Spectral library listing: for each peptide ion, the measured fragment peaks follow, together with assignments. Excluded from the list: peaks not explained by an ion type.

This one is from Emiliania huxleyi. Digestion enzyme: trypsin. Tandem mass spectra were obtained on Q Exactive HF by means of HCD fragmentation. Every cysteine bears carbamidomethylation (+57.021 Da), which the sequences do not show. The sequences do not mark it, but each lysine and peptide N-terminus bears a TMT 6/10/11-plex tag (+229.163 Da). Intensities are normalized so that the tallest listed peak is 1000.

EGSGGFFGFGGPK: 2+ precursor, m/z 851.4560
(120.081,263) (imm(F))
(230.170,1000) (intact tag)
(331.218,143) (a1)
(359.213,163) (b1)
(376.276,217) (y1)
(416.234,63) (b2)
(473.329,210) (y2)
(475.272,58) (a3)
(503.266,59) (b3)
(530.350,66) (y3)
(560.289,60) (b4)
(587.372,120) (y4)
(589.315,22) (a5)
(617.309,101) (b5)
(734.440,44) (y5)
(736.384,130) (a6)
(764.378,77) (b6)
(791.462,60) (y6)
(883.452,32) (a7)
(911.447,43) (b7)
(938.531,30) (y7)
(968.468,54) (b8)
(1087.541,27) (a9)
(1115.537,24) (b9)
ID confidence: 99%